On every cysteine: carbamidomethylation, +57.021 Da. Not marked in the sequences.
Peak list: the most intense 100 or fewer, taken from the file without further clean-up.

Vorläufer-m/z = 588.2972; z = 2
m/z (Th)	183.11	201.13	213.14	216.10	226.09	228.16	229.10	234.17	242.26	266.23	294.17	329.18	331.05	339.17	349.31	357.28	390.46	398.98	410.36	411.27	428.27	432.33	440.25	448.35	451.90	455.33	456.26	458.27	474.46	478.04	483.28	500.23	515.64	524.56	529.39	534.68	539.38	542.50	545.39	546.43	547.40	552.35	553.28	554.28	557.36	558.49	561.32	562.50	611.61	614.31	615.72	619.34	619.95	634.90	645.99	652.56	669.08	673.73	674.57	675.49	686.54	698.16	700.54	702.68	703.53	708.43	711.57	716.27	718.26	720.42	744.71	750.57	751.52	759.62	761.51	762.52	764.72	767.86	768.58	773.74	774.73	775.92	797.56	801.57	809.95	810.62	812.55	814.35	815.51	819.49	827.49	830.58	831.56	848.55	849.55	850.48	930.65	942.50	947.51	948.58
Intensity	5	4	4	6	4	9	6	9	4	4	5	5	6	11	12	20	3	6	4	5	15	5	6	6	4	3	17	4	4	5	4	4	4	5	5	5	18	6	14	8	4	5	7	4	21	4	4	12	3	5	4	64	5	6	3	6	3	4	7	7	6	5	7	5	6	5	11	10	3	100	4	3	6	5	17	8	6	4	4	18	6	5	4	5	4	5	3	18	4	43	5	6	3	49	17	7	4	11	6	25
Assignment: AGVEVTGNVDSK (0.99)
PTMs: none; Formula: C48H82N14O20; Share of listed intensity explained: 46%; Bonds covered: 8 of 11; Residues the ladder does not order: A1-V3, S11-K12
Fragment matches: y(2) at 234.17; y(3) at 349.31; y(4) at 448.35; y(5) at 562.50; y(6) at 619.34; y(7) at 720.42; y(8) at 819.49; y(9) at 948.58; b(3) at 228.16; b(4) at 357.28; b(5) at 456.26; b(6) at 557.36; b(7) at 614.31; b(9) at 827.49; b(10) at 942.50; y(5)-NH3 at 545.39; b(4)-H2O at 339.17; b(6)-H2O at 539.38; a(5) at 428.27; b(6) isotope at 558.49

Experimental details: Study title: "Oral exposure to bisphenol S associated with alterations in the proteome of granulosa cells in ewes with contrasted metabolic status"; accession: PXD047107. Biological source: Ovis aries. The study examines how chronic oral bisphenol S exposure (0 or 50 µg/kg/day) affects the granulosa cell proteome of ewes on restricted or well-fed diets, in a 2x2 design with 4 pooled biological replicates per group. The enzyme used for digestion was trypsin. Measurements were performed with LTQ Orbitrap Velos as the instrument. The fragment scans are low resolution (about ±0.5 m/z).